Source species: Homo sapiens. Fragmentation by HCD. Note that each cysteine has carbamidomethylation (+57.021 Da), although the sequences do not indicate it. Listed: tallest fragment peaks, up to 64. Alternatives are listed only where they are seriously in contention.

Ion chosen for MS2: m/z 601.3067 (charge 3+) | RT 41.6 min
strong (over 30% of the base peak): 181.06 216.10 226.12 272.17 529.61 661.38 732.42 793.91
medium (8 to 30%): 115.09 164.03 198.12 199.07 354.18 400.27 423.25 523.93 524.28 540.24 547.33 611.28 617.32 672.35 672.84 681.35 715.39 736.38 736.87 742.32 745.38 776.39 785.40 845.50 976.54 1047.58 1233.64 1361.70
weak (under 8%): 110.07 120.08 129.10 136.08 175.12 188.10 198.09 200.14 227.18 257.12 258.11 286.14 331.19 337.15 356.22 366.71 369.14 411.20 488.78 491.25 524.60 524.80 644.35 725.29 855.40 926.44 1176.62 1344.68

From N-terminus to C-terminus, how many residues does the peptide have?
The peptide is 16 residues long.

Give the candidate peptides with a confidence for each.
SQPQQGEAMLANFKPR, probability 99%

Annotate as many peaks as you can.
793.91 y14++; 216.10 b2+; 529.61 y14+++; 226.12 internal-QP; 732.42 y6+; 272.17 y2+; 661.38 y5+; 681.35 y12++; 1361.70 y12+; 845.50 y7+; 354.18 internal-QPQ; 672.84 y12-NH3++; 1233.64 y11+; 1047.58 y9+; 736.87 y13-NH3++; 617.32 y11++; 976.54 y8+; 611.28 internal-PQQGEA; 400.27 y3+; 547.33 y4+; 198.12 internal-QP-CO; 540.24 internal-PQQGE; 199.07 b2-NH3+; 785.40 y14-NH3++; 672.35 y12-H2O++; 736.38 y13-H2O++; 745.38 y13++; 715.39 y6-NH3+; 423.25 y7++; 175.12 y1+; 644.35 y5-NH3+; 366.71 y6++; 1344.68 y12-NH3+; 1176.62 y10+; 120.08 imm F; 188.10 a2+; 198.09 b2-H2O+; 331.19 y5++; 488.78 y8++; 411.20 internal-PQQG; 258.11 internal-GEA; 257.12 internal-QQ